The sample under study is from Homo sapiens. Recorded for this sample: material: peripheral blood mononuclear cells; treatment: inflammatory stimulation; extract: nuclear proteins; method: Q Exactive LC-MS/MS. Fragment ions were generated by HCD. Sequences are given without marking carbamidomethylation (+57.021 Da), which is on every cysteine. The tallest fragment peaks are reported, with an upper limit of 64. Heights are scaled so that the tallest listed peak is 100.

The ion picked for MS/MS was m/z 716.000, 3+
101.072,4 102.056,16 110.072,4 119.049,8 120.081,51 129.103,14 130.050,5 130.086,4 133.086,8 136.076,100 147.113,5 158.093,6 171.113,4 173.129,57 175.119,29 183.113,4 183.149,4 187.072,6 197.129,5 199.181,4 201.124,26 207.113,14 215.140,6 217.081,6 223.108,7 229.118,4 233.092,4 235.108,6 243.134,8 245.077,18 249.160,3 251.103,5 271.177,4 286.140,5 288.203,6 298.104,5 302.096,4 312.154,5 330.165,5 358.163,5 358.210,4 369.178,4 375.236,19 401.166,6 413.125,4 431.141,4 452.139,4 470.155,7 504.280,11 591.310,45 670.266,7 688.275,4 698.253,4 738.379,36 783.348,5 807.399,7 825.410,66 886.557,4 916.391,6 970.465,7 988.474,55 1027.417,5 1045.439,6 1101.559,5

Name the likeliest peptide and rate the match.
SLEGEDGLDEIYSFSESLR
How sure: 99%

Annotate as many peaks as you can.
102.06 -> Imm-E, 120.08 -> Imm-F, 136.08 -> Imm-Y, 158.09 -> y1-NH3, 171.11 -> int. GL, 173.13 -> a2, 175.12 -> y1, 183.11 -> b2-H2O, 187.07 -> int. EG, 201.12 -> b2, 207.11 -> int. SF-CO, 215.14 -> int. LE-CO, 217.08 -> int. SE, 223.11 -> int. YS-CO, 229.12 -> int. LD, 233.09 -> int. YS-H2O, 235.11 -> int. SF, 243.13 -> int. LE, 245.08 -> int. ED, 251.10 -> int. YS, 271.18 -> y2-NH3, 286.14 -> int. DGL, 288.20 -> y2, 302.10 -> int. GED, 312.15 -> b3-H2O, 330.17 -> b3, 358.16 -> int. LDE, 358.21 -> y3-NH3, 369.18 -> b4-H2O, 375.24 -> y3, 401.17 -> int. DGLD, 431.14 -> int. EGED, 504.28 -> y4, 591.31 -> y5, 670.27 -> b7-H2O, 688.28 -> b7, 738.38 -> y6, 783.35 -> b8-H2O, 807.40 -> y7-H2O, 825.41 -> y7, 916.39 -> b9, 970.47 -> y8-H2O, 988.47 -> y8, 1027.42 -> b10-H2O, 1045.44 -> b10, 1101.56 -> y9

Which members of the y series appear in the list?
y1, y2, y3, y4, y5, y6, y7, y8 and y9.

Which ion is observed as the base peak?
mz=136.076; ion=Imm-Y; description=the immonium ion of tyrosine

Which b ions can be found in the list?
b2, b3, b7, b9 and b10.

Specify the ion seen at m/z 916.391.
The identity of the m/z 916.391 peak is b9: the first 9 residues (SLEGEDGLD), charge 1+.